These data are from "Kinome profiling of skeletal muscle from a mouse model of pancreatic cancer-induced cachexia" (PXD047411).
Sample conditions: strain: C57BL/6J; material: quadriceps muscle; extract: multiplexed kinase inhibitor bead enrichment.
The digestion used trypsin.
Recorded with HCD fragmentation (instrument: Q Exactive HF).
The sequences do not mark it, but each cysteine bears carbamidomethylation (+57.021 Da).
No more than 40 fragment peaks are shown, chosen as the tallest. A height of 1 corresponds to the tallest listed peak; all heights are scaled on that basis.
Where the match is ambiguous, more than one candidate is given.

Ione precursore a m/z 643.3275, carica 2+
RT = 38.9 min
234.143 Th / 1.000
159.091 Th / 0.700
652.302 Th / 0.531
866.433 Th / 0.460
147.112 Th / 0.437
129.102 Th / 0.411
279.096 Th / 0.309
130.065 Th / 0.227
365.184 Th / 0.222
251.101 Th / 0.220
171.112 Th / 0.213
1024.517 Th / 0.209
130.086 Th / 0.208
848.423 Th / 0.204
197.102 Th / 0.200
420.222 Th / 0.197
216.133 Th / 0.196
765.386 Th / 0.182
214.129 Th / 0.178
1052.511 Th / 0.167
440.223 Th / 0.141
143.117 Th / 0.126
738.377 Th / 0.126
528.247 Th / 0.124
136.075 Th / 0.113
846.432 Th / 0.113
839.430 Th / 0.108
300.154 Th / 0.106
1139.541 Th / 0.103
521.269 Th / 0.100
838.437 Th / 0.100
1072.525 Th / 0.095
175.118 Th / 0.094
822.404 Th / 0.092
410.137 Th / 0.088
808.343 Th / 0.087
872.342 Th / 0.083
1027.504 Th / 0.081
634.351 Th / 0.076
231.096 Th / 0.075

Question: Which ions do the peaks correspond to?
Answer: y1-H2O = 129.102 | y1-NH3 = 130.086 | y1 = 147.112 | imm W = 159.091 | b2-NH3 = 197.102 | b2 = 214.129 | y2-H2O = 216.133 | y2 = 234.143 | y3 = 420.222 | b4 = 440.223 | y4 = 521.269 | y5 = 634.351 | b6 = 652.302 | b7 = 765.386 | a8 = 838.437 | y7 = 846.432 | b8-H2O = 848.423 | b8 = 866.433 | a9 = 1024.517 | b9 = 1052.511 | y9 = 1072.525 | b10 = 1139.541

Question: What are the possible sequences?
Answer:
* GRPEPDITWSK	very strong

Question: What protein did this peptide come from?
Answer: Titin (Ttn, A2ASS6), residues 19723 to 19733.